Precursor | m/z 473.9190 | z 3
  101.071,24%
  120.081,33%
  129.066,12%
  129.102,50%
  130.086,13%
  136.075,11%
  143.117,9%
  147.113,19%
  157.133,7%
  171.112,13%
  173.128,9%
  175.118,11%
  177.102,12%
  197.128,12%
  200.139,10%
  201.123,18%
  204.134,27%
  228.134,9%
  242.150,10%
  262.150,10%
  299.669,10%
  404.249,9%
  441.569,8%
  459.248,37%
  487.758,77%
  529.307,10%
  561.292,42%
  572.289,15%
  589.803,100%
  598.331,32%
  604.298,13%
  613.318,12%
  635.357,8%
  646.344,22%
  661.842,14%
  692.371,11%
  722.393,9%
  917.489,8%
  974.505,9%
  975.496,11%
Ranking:
  GALGFGPQC[Carbamidomethyl]KSIGK [confident, 99%]
Modified residues: carbamidomethylation on C9
Chemical formula: C62H102N18O18S
Calculated monoisotopic mass: 1418.7340 Da
Share of listed intensity explained: 73%
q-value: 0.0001
Residues whose order the peaks leave open: G1-A2, P7-Q8, C9-K10, S11-I12
Peak labels:
y1+: 147.113
y2+: 204.134
y4+: 404.249
y6+: 692.371
y8+: 917.489
y8++: 459.248
y9+: 974.505
y9++: 487.758
y10++: 561.292
y11++: 589.803
y12++: 646.344
b2+: 129.066
b3+: 242.150
y1-H2O+: 129.102
y1-NH3+: 130.086
a2+: 101.071
LG-CO internal: 143.117
LG internal: 171.112
SI-CO internal: 173.128
SI internal: 201.123
imm F: 120.081
y9+ isotope: 975.496

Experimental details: The sample: run type: standard; material: synthetic tryptic peptide pool. Spectra from Orbitrap Fusion ETD, fragmentation method HCD. Source: synthetic peptides.